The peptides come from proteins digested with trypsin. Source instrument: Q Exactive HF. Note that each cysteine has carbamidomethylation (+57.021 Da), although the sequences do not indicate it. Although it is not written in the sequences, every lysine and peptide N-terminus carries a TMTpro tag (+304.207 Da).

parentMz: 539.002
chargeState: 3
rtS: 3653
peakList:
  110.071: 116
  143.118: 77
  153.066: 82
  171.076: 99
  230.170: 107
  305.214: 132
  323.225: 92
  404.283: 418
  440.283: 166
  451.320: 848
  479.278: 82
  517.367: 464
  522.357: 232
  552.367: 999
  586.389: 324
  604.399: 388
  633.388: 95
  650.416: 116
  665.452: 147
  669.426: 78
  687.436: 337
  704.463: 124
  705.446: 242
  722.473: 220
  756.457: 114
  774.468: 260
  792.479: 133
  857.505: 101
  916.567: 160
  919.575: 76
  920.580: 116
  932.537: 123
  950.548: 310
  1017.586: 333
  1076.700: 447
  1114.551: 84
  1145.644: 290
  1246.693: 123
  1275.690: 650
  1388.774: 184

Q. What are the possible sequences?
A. VLSTSTGLTK
P(correct): 0.99

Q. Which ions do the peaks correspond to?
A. {"451.32": "y1", "552.37": "y2", "665.45": "y3", "722.47": "y4", "404.28": "b1", "517.37": "b2", "604.40": "b3", "705.45": "b4", "792.48": "b5", "950.55": "b7", "704.46": "y4-18", "586.39": "b3-18", "687.44": "b4-18", "774.47": "b5-18", "932.54": "b7-18", "305.21": "intact tag"}

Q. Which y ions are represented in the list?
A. y1, y2, y3 and y4.

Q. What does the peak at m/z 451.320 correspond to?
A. The ion at m/z 451.320 is y1, corresponding to the last residue (K), charge 1+.

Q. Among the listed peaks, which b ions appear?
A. b1, b2, b3, b4, b5 and b7.